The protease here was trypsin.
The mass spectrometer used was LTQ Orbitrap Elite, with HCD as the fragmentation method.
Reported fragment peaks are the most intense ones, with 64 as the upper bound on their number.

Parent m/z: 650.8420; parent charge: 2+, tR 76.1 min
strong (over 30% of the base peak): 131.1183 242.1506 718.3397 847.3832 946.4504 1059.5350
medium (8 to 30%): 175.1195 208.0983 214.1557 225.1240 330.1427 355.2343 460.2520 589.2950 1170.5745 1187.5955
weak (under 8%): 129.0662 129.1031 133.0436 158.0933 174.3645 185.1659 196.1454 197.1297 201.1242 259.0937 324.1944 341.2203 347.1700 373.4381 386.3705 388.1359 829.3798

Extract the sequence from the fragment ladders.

At charge 2+, a precursor m/z of 650.8420 gives a neutral mass of 1299.669 Da.

y ions in order from the C-terminus, measured from water plus a proton (19.018):
y1 175.1195: +156.1017 = R
y2 347.1700: +172.0505 = D(+57.02)
y3 460.2520: +113.0820 = L/I
y4 589.2950: +129.0430 = E
y5 718.3397: +129.0447 = E
y6 847.3832: +129.0435 = E
y7 946.4504: +99.0672 = V
y8 1059.5350: +113.0846 = L/I
y9 1187.5955: +128.0605 = Q
Whole peptide (MH+) minus the last y ion: 113.08 = L/I

The b ions, taken from the N-terminus, build up from a proton (1.007):
b2 242.1506: +241.1433 = a mass that would fit L/I + Q
b3 355.2343: +113.0837 = L/I

For the matched peptide, IQLVEEELD[+57.0215]R, the calculated mass is 1299.667 Da. The masses do not tell L from I, so that choice is not read from the ladders.

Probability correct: 0.90
Fragment annotation:
y1-NH3	158.0933
y1	175.1195
a2	214.1557
b2-NH3	225.1240
b2	242.1506
int. EE	259.0937
y2-NH3	330.1427
int. QLV	341.2203
y2	347.1700
b3	355.2343
int. EEE	388.1359
y3	460.2520
y4	589.2950
y5	718.3397
y6	847.3832
y7	946.4504
y8	1059.5350
y9-NH3	1170.5745
y9	1187.5955